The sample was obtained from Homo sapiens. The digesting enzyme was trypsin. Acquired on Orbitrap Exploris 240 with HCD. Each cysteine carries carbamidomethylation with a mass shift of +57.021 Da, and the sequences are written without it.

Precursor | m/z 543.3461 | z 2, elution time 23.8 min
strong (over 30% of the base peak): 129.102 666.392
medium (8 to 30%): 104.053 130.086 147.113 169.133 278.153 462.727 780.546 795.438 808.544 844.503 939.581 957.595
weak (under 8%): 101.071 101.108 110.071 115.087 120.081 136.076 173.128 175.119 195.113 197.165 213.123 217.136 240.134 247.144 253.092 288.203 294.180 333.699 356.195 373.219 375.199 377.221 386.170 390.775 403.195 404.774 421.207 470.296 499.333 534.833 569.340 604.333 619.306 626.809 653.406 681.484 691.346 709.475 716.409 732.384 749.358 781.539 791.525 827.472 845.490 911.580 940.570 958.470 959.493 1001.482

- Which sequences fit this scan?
  KLTRPLVMK
Match confidence: confident, 99%
Not ruled out: none in contention

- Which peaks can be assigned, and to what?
  m/z 101.11: a1+
m/z 104.05: immonium M
m/z 129.10: y1-H2O+
m/z 130.09: y1-NH3+
m/z 147.11: y1+
m/z 278.15: y2+
m/z 294.18: y5++
m/z 377.22: y3+
m/z 404.77: b7++
m/z 470.30: b8++
m/z 499.33: b4+
m/z 534.83: precursor-NH3++
m/z 709.48: b6+
m/z 780.55: a7+
m/z 791.53: b7-NH3+
m/z 808.54: b7+
m/z 827.47: y7-NH3+
m/z 844.50: y7+
m/z 911.58: a8+
m/z 939.58: b8+
m/z 940.57: y8-NH3+
m/z 957.60: y8+

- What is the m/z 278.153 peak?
  The peak at m/z 278.153 is y2+: the last 2 residues (MK), charge 1+.

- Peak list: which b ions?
  b4, b6, b7 and b8.

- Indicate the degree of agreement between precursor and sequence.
  Error -1.3 ppm vs. calculated m/z 543.3468.

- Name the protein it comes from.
  Copine-3 (CPNE3, O75131), residues 110 to 118.